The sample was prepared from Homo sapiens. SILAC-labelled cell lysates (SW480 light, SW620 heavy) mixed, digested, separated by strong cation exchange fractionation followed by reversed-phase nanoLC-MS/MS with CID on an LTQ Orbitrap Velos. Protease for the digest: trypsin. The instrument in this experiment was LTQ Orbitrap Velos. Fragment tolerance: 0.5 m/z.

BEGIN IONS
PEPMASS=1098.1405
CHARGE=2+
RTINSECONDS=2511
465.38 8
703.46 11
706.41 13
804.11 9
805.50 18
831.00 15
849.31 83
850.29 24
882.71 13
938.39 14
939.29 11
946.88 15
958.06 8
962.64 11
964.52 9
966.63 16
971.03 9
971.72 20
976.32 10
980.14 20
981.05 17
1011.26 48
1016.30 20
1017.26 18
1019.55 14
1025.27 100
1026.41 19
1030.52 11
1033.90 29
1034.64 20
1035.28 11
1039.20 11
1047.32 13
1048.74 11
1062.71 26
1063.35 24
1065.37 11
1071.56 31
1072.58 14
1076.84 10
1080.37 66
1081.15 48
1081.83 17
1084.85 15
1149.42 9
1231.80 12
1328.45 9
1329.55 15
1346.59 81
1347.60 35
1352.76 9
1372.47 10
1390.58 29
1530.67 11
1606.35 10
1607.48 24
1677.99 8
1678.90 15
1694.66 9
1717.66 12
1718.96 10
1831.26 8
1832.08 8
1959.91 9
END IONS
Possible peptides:
1. VHKINNVNKALDFIASKGVK (prob. 99%)
Modifications: none | Elemental formula: C99H167N29O27 | Cleavages seen: 10 of 19 | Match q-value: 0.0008 | Protein: Alpha-actinin-4 (ACTN4, O43707) | Organism: Homo sapiens | Neutral mass: 2194.266 Da | Residues whose order the peaks leave open: K3-I4, N8-K9, A10-L11, F13-A15, S16-V19
Peak identities: b6 = 706.41; b7 = 805.50; y8 = 849.31; y8 M+1 = 850.29; y9 = 964.52; y18^2 = 980.14; a9 = 1019.55; b19^2 = 1025.27; b9-NH3 = 1030.52; b9 = 1047.32; y19^2 = 1048.74; b12-H2O = 1328.45; b12-NH3 = 1329.55; b12 = 1346.59; b12 M+1 = 1347.60; y13 = 1390.58; b15 = 1677.99; y16 = 1717.66